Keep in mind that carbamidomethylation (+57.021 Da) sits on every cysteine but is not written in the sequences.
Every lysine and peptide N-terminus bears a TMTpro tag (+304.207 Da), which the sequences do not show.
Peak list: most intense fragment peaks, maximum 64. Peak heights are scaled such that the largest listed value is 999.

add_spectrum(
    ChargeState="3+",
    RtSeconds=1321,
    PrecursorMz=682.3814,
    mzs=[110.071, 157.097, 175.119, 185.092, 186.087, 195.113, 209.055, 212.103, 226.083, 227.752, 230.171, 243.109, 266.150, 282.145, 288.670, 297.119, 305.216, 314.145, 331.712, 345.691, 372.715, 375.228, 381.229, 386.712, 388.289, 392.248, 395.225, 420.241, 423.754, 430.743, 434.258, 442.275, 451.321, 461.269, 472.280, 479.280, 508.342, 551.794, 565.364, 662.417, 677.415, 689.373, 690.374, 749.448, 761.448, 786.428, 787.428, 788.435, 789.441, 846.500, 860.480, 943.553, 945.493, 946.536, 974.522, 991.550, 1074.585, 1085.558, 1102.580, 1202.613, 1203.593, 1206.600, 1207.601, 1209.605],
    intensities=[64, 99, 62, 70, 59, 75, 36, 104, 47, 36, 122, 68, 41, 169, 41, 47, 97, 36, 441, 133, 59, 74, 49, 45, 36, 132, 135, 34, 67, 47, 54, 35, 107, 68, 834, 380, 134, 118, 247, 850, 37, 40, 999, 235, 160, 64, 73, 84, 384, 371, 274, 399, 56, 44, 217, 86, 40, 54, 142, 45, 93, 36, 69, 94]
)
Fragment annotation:
y1	451.321
y2	508.342
y3	565.364
y4	662.417
y4++	331.712
y5	749.448
y5++	375.228
y6	846.500
y6++	423.754
y7	943.553
y7++	472.280
b1	392.248
b2	479.280
b4	690.374
b5	789.441
b6	860.480
b7	974.522
b8	1102.580
b2-H2O	461.269
b8-NH3	1085.558
a5	761.448
a8	1074.585
int. SP-CO	157.097
int. SP	185.092
int. AN	186.087
int. PP	195.113
int. PN	212.103
int. NQ	243.109
int. PPS	282.145
int. ANQ	314.145
intact tag	305.216
Potential peptides:
1. SSPNVANQPPSPGGK - very high
Chemical formula: C76[13C]14H147N21[15N]4O28 | Theoretical neutral mass: 2044.1198 Da | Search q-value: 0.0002 | From protein: Afadin (AFDN, P55196) | Measured neutral mass: 2044.122 Da | Order not fixed by the main ion series: P3-N4

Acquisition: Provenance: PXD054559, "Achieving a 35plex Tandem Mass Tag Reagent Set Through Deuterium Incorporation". The sample comes from Homo sapiens. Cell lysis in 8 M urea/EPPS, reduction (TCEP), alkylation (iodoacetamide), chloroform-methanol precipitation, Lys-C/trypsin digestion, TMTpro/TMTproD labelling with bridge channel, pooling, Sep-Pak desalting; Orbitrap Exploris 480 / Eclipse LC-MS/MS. Sample details: material: cells. The proteins were cleaved with trypsin. Fragmented using HCD.